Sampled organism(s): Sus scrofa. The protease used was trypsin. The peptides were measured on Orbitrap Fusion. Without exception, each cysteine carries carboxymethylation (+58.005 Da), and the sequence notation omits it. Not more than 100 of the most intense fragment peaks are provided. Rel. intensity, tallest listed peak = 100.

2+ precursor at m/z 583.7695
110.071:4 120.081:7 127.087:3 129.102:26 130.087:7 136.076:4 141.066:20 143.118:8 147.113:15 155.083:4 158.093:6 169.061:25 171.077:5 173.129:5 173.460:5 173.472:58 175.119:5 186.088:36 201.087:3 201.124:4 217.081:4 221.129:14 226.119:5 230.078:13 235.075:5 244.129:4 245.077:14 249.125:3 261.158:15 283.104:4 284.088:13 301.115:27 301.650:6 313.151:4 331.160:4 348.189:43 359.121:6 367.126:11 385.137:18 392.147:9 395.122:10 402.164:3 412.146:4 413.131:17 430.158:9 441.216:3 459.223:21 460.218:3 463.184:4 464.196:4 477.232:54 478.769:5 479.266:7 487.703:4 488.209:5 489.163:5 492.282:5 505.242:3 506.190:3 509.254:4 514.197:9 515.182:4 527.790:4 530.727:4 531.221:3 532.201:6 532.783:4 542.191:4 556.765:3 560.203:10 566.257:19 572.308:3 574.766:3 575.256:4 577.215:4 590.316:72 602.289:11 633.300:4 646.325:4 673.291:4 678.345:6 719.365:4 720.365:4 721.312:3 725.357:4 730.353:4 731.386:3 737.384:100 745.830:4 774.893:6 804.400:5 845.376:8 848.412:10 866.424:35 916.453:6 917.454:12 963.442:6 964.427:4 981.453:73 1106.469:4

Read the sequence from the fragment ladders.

For precursor m/z 583.7695 and charge 2+: neutral mass 1165.524 Da.

The y series is read from the C-terminus and starts from water plus a proton (19.018):
y1 147.113: +128.095 = K
y2 261.158: +114.045 = N
y3 348.189: +87.031 = S
y4 477.232: +129.043 = E
y5 590.316: +113.084 = L/I
y6 737.384: +147.068 = F
y7 866.424: +129.040 = E
y8 981.453: +115.029 = D
Last y ion to whole peptide (MH+): 185.08 = a gap that could be A + N, or G + Q

Reading from the N-terminal end, the b series starts at a proton (1.007):
b2 186.088: +185.081 = a gap that could be A + N, or G + Q
b3 301.115: +115.027 = D
b4 430.158: +129.043 = E

Putting the steps together: <gap 185.081>DEFLESNK. This is not a full sequence. L is written for L/I.

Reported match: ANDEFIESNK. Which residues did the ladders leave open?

Gap 185.081 -> AN (185.080)
Whole peptide: calculated 1165.525 Da, measured 1165.524.

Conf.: 99%
Peaks accounted for: 120.08 (immonium F) | 129.10 (y1-H2O) | 130.09 (y1-NH3) | 147.11 (y1) | 158.09 (a2) | 169.06 (b2-NH3) | 186.09 (b2) | 217.08 (int(ES)) | 230.08 (int(ND)) | 244.13 (y2-NH3) | 245.08 (int(DE)) | 261.16 (y2) | 283.10 (b3-H2O) | 284.09 (b3-NH3) | 301.12 (b3) | 331.16 (y3-NH3) | 348.19 (y3) | 359.12 (int(NDE)) | 392.15 (int(DEF)) | 402.16 (a4) | 412.15 (b4-H2O) | 413.13 (b4-NH3) | 430.16 (b4) | 459.22 (y4-H2O) | 477.23 (y4) | 506.19 (int(NDEF)) | 560.20 (b5-NH3) | 572.31 (y5-H2O) | 574.77 (precursor-H2O²⁺) | 575.26 (precursor-NH3²⁺) | 590.32 (y5) | 720.37 (y6-NH3) | 737.38 (y6) | 848.41 (y7-H2O) | 866.42 (y7) | 963.44 (y8-H2O) | 964.43 (y8-NH3) | 981.45 (y8)